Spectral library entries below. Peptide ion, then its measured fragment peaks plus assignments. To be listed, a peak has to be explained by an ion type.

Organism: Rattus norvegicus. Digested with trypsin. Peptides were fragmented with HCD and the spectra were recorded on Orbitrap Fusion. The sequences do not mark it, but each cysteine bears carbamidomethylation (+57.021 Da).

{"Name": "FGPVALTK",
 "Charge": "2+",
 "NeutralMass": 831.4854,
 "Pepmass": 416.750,
 "mz": [120.081, 129.102, 130.086, 147.113, 169.134, 177.102, 197.129, 205.097, 215.139, 248.161, 254.151, 268.167, 314.705, 325.186, 361.245, 381.247, 432.283, 531.352, 628.402, 685.423],
 "intensity": [100, 9, 4, 10, 9, 13, 7, 14, 4, 5, 2, 6, 47, 3, 5, 3, 18, 11, 21, 32],
 "assignment": ["imm F", "y_1-H2O", "y_1-NH3", "y_1", "internal-PV-CO", "a_2", "internal-PV", "b_2", "internal-LT", "y_2", "internal-GPV", "internal-PVA", "y_6²⁺", "internal-GPVA", "y_3", "internal-PVAL", "y_4", "y_5", "y_6", "y_7"]}
How sure: 99%

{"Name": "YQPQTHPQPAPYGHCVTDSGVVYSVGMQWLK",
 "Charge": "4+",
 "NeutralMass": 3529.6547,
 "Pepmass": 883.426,
 "mz": [129.102, 130.086, 136.076, 147.113, 159.092, 223.108, 226.119, 233.092, 251.103, 260.197, 264.135, 275.102, 292.129, 332.162, 431.233, 446.275, 464.225, 556.286, 574.332, 689.334, 705.373, 737.339, 755.355, 762.395, 861.468, 931.441, 948.495, 1039.458, 1074.473, 1080.518, 1082.972, 1094.529, 1102.500, 1102.977, 1161.021, 1192.052, 1210.577, 1276.109, 1326.603, 1366.699, 1388.672, 1389.166],
 "intensity": [3, 4, 100, 8, 4, 4, 6, 4, 5, 4, 3, 11, 35, 6, 4, 9, 5, 3, 4, 6, 7, 4, 4, 59, 18, 4, 42, 6, 5, 36, 3, 4, 7, 9, 54, 3, 34, 4, 7, 4, 3, 6],
 "assignment": ["y_1-H2O", "y_1-NH3", "imm Y", "y_1", "imm W", "internal-YS-CO", "internal-QP", "internal-YS-H2O", "internal-YS", "y_2", "a_2", "b_2-NH3", "b_2", "internal-APY", "y_7²⁺", "y_3", "internal-PQTH", "y_9²⁺", "y_4", "y_18³⁺", "y_5", "b_6-H2O", "b_6", "y_6", "y_7", "b_16²⁺", "y_8", "b_18²⁺", "b_19-NH3²⁺", "y_29³⁺", "b_19²⁺", "y_9-NH3", "b_20-H2O²⁺", "b_20-NH3²⁺", "b_21²⁺", "y_21²⁺", "b_22²⁺", "y_23²⁺", "b_24-H2O²⁺", "y_12", "y_25²⁺", "y_25²⁺ iso1"]}
How sure: 90%

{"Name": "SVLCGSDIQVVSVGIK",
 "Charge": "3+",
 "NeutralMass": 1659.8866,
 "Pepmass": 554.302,
 "mz": [129.102, 130.086, 133.043, 147.112, 159.113, 187.107, 244.128, 260.196, 300.193, 305.089, 317.219, 343.198, 373.169, 406.255, 416.286, 420.119, 460.220, 503.318, 602.388, 701.459, 719.302, 812.491, 829.514, 832.386, 960.444, 1201.681],
 "intensity": [100, 7, 32, 21, 51, 46, 10, 5, 7, 5, 27, 8, 9, 16, 16, 31, 10, 54, 82, 59, 42, 28, 30, 15, 8, 7],
 "assignment": ["y_1-H2O", "y_1-NH3", "imm C(cam)", "y_1", "y_3²⁺", "b_2", "internal-SVG", "y_2", "b_3", "internal-CGS", "y_3", "internal-VSVG", "internal-GSDI", "y_8-H2O²⁺", "y_4", "internal-CGSD", "b_4", "y_5", "y_6", "y_7", "b_7", "y_8-NH3", "y_8", "b_8", "b_9", "y_12"]}
How sure: 99%

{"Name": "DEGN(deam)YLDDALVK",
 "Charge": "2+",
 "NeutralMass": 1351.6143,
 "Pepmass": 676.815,
 "mz": [129.102, 130.086, 136.076, 147.113, 217.082, 245.076, 246.181, 251.103, 279.095, 284.089, 302.098, 336.120, 359.266, 415.183, 417.127, 430.301, 545.330, 552.196, 562.175, 580.195, 660.356, 773.439, 936.506, 1051.532, 1090.532, 1108.553, 1220.585],
 "intensity": [8, 5, 28, 17, 100, 66, 13, 9, 3, 7, 18, 6, 7, 13, 7, 12, 12, 9, 4, 4, 49, 83, 29, 23, 6, 75, 4],
 "assignment": ["y_1-H2O", "y_1-NH3", "imm Y", "y_1", "a_2", "b_2", "y_2", "internal-N(deam)Y-CO", "internal-N(deam)Y", "b_3-H2O", "b_3", "internal-GN(deam)Y", "y_3", "internal-LDDA", "b_4", "y_4", "y_5", "a_5", "b_5-H2O", "b_5", "y_6", "y_7", "y_8", "y_9", "y_10-H2O", "y_10", "y_11-NH3"]}
How sure: 99%

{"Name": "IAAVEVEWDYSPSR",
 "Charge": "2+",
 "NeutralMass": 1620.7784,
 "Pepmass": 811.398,
 "mz": [136.076, 157.133, 175.119, 185.128, 242.148, 256.166, 300.156, 327.239, 355.236, 359.203, 371.193, 446.237, 484.275, 583.342, 609.298, 724.335, 802.888, 910.406, 1039.444, 1138.512, 1249.562, 1267.554, 1366.635, 1437.666],
 "intensity": [16, 23, 14, 54, 11, 71, 12, 27, 11, 17, 19, 22, 19, 8, 30, 22, 9, 70, 100, 63, 16, 83, 28, 28],
 "assignment": ["imm Y", "a_2", "y_1", "b_2", "internal-AAV", "b_3", "internal-AVE", "a_4", "b_4", "y_3", "internal-AAVE", "y_4", "b_5", "b_6", "y_5", "y_6", "precursor-NH3²⁺", "y_7", "y_8", "y_9", "y_10-H2O", "y_10", "y_11", "y_12"]}
How sure: 99%